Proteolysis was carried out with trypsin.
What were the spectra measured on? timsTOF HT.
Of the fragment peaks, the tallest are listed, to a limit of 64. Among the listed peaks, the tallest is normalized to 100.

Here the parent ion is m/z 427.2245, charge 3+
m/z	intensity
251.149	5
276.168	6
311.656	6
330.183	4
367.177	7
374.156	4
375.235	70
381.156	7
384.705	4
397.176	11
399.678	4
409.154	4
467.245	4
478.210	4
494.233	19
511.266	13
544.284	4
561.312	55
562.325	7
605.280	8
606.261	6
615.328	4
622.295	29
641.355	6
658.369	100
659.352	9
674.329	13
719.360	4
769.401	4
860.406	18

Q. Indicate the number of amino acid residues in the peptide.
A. 10 residues long.

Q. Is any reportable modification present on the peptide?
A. No, none.

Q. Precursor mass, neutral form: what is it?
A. Taking the proton mass 1.00728 off the m/z and then multiplying by 3 gives 1278.652 Da.

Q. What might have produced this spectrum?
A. {"IHDQQPWVTR": 0.99}

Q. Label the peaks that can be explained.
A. 251.15 -> b_2; 276.17 -> y_2; 311.66 -> b_5^2; 375.24 -> y_3; 384.71 -> y_6-H2O^2; 494.23 -> b_4; 511.27 -> internal QPWV; 544.28 -> y_4-NH3; 561.31 -> y_4; 622.30 -> b_5; 658.37 -> y_5; 719.36 -> b_6; 769.40 -> y_6-NH3

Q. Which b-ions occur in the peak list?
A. b2, b4, b5 and b6.

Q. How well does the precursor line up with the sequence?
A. The error is +3.7 ppm relative to the theoretical m/z of 427.2229.